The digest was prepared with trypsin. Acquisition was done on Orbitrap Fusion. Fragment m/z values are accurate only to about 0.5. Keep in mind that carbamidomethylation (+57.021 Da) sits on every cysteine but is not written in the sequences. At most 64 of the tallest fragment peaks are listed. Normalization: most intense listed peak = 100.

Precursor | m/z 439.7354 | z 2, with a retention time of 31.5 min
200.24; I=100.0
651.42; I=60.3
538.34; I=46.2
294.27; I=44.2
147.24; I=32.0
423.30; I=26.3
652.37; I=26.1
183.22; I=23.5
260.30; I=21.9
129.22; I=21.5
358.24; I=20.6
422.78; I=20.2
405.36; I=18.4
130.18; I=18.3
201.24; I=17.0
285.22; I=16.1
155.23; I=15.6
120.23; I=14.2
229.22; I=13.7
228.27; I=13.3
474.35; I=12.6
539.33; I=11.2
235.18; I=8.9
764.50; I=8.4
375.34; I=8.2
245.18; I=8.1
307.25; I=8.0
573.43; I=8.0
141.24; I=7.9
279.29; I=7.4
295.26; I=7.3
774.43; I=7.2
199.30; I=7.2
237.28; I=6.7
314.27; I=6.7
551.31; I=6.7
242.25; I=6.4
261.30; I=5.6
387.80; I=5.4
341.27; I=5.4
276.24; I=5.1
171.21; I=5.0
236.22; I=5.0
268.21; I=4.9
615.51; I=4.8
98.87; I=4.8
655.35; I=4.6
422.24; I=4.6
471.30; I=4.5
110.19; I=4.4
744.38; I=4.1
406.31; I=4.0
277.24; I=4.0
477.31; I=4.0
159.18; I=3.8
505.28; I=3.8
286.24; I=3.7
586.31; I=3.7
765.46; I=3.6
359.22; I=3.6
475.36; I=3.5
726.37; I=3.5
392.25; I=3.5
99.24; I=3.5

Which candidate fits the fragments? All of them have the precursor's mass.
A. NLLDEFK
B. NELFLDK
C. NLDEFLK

A, peptide NLLDEFK. b and y ion matches: 8 for A, 4 for B and 6 for C.

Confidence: confident
Identified fragments: 120.23 -> F immonium; 129.22 -> y1-18; 147.24 -> y1; 200.24 -> a2; 228.27 -> b2; 276.24 -> y2-18; 294.27 -> y2; 341.27 -> b3; 405.36 -> y3-18; 423.30 -> y3; 538.34 -> y4; 539.33 -> y4 M+1; 651.42 -> y5; 652.37 -> y5 M+1; 764.50 -> y6; 765.46 -> y6 M+1